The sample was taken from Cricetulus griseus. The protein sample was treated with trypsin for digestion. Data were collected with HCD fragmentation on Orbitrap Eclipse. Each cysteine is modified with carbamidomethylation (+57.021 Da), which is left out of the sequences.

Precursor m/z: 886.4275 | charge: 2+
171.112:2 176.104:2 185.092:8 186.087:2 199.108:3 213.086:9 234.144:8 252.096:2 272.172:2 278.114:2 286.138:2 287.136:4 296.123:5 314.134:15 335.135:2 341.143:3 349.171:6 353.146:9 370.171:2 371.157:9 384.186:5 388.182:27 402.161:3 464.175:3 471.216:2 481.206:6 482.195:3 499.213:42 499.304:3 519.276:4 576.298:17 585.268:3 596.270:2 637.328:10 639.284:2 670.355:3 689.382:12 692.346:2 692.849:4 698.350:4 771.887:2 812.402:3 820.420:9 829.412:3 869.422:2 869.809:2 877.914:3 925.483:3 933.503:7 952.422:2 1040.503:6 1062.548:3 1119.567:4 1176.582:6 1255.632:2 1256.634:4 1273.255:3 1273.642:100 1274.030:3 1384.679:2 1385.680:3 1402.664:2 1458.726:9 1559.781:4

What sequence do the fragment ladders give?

Precursor record: m/z 886.4275 | charge 2+ | neutral mass 1770.840 Da.

y series, C-terminal residue first, counted from water plus a proton (19.018):
y2 234.144: +215.126 = a gap that may be K + S (this step gives no order)
y3 349.171: +115.027 = D
y5 519.276: +170.105 = a gap that may be A + V, or G + L/I (this step gives no order)
y6 576.298: +57.022 = G
y7 689.382: +113.084 = L/I
y8 820.420: +131.038 = M
y9 933.503: +113.083 = L/I
y10 1062.548: +129.045 = E
y11 1119.567: +57.019 = G
y12 1176.582: +57.015 = G
y13 1273.642: +97.060 = P
y15 1458.726: +185.084 = a gap that may be A + N, or G + Q (this step gives no order)
y16 1559.781: +101.055 = T
Last y -> MH+ (whole peptide): 212.07 = a gap that may be D + P (this step gives no order)

b series, N-terminal residue first, counted from a proton (1.007):
b2 213.086: +212.079 = a gap that may be D + P (this step gives no order)
b3 314.134: +101.048 = T
b4 371.157: +57.023 = G
b5 499.213: +128.056 = Q
b6 596.270: +97.057 = P

Reading, N- to C-terminus: [gap 212.079]TGQPGGELMLG[gap 170.105]D[gap 215.126] (unresolved stretches are given as masses). Mass does not tell L from I, so L stands for either.

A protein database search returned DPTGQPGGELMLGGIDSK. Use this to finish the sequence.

212.079: DP, 212.080 by calculation
170.105: GI, 170.106 by calculation
215.126: SK, 215.127 by calculation
Peptide mass: 1770.846 Da (calculated).

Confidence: high, 99%
Fragment matches:
| m/z | ion |
|---|---|
| 1273.642 | y13 |
| 499.213 | b5 |
| 576.298 | y6 |
| 314.134 | b3 |
| 689.382 | y7 |
| 637.328 | y13^2 |
| 213.086 | b2 |
| 371.157 | b4 |
| 820.420 | y8 |
| 1458.726 | y15 |
| 353.146 | b4-H2O |
| 185.092 | a2 |
| 234.144 | y2 |
| 933.503 | y9 |
| 1176.582 | y12 |
| 349.171 | y3 |
| 481.206 | b5-H2O |
| 384.186 | int. PTGQ |
| 296.123 | b3-H2O |
| 519.276 | y5 |
| 1559.781 | y16 |
| 287.136 | int. TGQ |
| 1119.567 | y11 |
| 692.849 | y14-NH3^2 |
| 585.268 | int. PGGELM |
| 199.108 | int. PT |
| 877.914 | prec-NH3^2 |
| 1385.680 | y14-NH3 13C |
| 341.143 | int. PGGE |
| 1062.548 | y10 |
| 186.087 | int. GQ |
| 596.270 | b6 |
| 1255.632 | y13-H2O |
| 1384.679 | y14-NH3 |
| 171.112 | int. LG |
| 692.346 | y14-H2O^2 |
| 471.216 | a5 |
| 286.138 | a3 |